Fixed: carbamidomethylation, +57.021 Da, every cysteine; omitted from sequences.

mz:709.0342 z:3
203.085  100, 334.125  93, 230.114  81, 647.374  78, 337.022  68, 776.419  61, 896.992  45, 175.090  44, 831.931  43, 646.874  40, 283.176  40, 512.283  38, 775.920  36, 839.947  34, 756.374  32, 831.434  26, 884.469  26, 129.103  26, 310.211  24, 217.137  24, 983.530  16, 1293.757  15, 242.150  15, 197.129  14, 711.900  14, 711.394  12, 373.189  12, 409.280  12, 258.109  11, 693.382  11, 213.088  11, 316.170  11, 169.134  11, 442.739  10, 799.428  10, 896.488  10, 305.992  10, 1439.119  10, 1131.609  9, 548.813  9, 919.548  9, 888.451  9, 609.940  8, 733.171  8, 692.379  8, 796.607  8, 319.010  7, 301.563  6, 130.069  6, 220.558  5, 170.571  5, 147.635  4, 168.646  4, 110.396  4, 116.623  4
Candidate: MAMLQEEPVIVKPM[Oxidation]PGKPN
Match confidence: 0.99
Modifications: oxidation on M14
Molecular formula: C93H157N23O27S3
Calculated monoisotopic mass: 2124.0781 Da
Precursor mass error: +1.2 ppm
Backbone bonds with an ion: 12 of 18
Organism: Homo sapiens
Measured neutral mass: 2124.081 Da
Residues the ladder does not order: M1-A2, P8-V9, P13-M14, P15-K17, P18-N19
Peak identities: 230.114 y2, 512.283 y5, 756.374 y7, 884.469 y8, 442.739 y8^2+, 983.530 y9, 548.813 y10^2+, 646.874 y12^2+, 711.394 y13^2+, 775.920 y14^2+, 839.947 y15^2+, 896.488 y16^2+, 203.085 b2, 334.125 b3, 213.088 y2-NH3, 831.434 y15-NH3^2+, 175.090 a2, 169.134 int PV-CO, 197.129 int PV, 242.150 int LQ, 258.109 int QE, 283.176 int PGK, 310.211 int PVI, 316.170 int AML, 373.189 int MLQ, 409.280 int PVIV, 711.900 y13^2+ isotope, 776.419 y14^2+ isotope, 831.931 y15-NH3^2+ isotope

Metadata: The specimen is from Homo sapiens. Fragmentation type: HCD.